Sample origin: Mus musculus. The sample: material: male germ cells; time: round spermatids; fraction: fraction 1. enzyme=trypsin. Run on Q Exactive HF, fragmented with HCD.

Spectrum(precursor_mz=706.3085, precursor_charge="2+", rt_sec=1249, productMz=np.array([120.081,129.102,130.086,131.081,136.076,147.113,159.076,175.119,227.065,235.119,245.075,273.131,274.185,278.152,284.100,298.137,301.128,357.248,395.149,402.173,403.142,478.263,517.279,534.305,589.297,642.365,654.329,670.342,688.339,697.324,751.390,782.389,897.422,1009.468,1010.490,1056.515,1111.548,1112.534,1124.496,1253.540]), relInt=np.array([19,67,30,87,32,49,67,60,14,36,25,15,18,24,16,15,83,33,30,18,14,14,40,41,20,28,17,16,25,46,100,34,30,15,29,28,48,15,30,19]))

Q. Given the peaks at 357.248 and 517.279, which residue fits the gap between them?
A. Between the peaks lies a gap of 160.031, matching cysteine (C) with carbamidomethylation, for which the residue mass is 160.031.

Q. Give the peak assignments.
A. 129.102 y(1)-H2O, 130.086 y(1)-NH3, 131.081 a(2), 147.113 y(1), 159.076 b(2), 357.248 y(3), 395.149 internal PHC[Carbamidomethyl], 403.142 b(4), 517.279 y(4), 654.329 y(5), 751.390 y(6), 1009.468 y(8), 1124.496 y(9), 1253.540 y(10)

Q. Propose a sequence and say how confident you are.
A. SAEDEEPHC[Carbamidomethyl]PLK (very strong)

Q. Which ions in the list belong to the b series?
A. b2 and b4.